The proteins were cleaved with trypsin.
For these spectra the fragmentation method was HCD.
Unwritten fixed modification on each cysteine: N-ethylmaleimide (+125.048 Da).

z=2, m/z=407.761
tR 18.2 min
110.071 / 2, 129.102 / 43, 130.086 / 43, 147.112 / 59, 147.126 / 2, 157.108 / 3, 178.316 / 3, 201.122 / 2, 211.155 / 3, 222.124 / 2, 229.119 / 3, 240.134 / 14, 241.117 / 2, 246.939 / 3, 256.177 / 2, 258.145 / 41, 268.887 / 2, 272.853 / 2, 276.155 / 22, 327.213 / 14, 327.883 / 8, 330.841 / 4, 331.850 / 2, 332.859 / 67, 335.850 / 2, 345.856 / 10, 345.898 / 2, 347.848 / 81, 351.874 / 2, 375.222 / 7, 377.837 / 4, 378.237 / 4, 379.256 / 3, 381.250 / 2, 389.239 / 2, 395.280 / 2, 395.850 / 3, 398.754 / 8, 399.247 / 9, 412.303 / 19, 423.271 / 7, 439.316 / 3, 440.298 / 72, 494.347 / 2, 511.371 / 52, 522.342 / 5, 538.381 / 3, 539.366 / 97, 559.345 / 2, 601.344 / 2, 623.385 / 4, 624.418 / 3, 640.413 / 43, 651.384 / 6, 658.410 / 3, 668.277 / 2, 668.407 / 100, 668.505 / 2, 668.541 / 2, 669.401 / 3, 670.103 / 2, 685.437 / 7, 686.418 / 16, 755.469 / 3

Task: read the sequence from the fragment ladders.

Precursor (2+) at m/z 407.761: neutral mass 813.507 Da.

From a start of water plus a proton (19.018), the y ions read from the C-terminal end:
y1 147.112: +128.094 = K
y2 276.155: +129.043 = E
y3 375.222: +99.067 = V
y5 559.345: +184.123 = a gap consistent with A + L/I
y6 658.410: +99.065 = V
Spacing between the final y ion and MH+: 156.10 = R

b ladder, read from the N-terminal end, beginning with a proton (1.007):
b2 256.177: +255.170 = a gap consistent with R + V
b3 327.213: +71.036 = A
b4 440.298: +113.085 = L/I
b5 539.366: +99.068 = V
b6 668.407: +129.041 = E
From the last b ion up to MH+ less water: 128.10 = K

Peptide: RVAIVEK | calculated mass: 813.507 Da. The mass differences alone cannot distinguish L from I.

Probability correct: 98%
Explained peaks: b6 668.407, b5 539.366, b4 440.298, y1 147.112, a5 511.371, a6 640.413, y1-NH3 130.086, y1-H2O 129.102, y2-H2O 258.145, y2 276.155, a4 412.303, b3 327.213, precursor-NH3++ 399.247, precursor-H2O++ 398.754, b4-NH3 423.271, y3 375.222, b6-NH3 651.384, b5-NH3 522.342, y6 658.410, int(VE) 229.119, int(VE-CO) 201.122, b2 256.177, y5 559.345